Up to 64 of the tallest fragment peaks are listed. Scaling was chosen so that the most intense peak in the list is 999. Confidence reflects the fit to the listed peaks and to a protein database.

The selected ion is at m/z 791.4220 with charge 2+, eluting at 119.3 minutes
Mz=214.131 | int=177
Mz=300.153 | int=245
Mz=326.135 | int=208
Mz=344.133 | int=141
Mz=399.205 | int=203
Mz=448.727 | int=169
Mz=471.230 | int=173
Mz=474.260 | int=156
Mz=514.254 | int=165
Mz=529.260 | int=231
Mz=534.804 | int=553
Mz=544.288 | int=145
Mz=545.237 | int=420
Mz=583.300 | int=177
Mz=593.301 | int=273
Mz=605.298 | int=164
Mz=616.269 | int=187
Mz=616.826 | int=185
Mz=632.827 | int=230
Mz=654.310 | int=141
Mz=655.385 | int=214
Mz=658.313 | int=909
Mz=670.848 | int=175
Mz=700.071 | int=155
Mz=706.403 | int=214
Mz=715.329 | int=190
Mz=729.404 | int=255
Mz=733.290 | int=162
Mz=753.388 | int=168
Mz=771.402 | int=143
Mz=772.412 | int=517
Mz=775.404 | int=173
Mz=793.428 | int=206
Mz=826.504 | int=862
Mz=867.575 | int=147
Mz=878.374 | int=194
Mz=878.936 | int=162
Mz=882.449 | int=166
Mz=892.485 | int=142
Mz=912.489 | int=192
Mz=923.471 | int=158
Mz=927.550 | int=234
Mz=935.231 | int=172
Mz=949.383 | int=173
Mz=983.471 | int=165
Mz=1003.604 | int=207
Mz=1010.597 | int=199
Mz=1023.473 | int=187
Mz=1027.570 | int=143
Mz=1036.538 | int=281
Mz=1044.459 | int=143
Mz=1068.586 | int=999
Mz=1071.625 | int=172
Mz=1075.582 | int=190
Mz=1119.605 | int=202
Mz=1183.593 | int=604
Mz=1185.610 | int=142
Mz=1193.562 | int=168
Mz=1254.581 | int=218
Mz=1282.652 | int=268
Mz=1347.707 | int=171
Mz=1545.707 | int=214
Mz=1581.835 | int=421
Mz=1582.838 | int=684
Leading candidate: AVEVDPSLLLHM[+15.9949]LE
Confidence in the match: 0.90
Modified residues: oxidation on M12
Molecular formula: C70H116N16O23S
Calculated monoisotopic mass: 1580.8120 Da
Precursor mass error: +11.0 ppm
Matched intensity: 29%
Protein: Death domain-containing protein CRADD (CRADD, P78560)
Location: 186-199
Organism: Homo sapiens
Residues whose order the peaks leave open: A1-E3, P6-L8, H11-E14
Peak labels: 300.153 [b3+] | 514.254 [b5+] | 545.237 [y4+] | 583.300 [y10-H2O++] | 593.301 [b6-H2O+] | 632.827 [y11-H2O++] | 658.313 [y5+] | 753.388 [y6-H2O+] | 771.402 [y6+] | 1068.586 [y9+] | 1183.593 [y10+] | 1282.652 [y11+] | 1347.707 [y12-CH4SO+]

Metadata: The sample analysed here came from Homo sapiens. Recorded for this sample: material: esophageal biopsy. Digestion protease: trypsin. Data acquired on timsTOF Pro 2.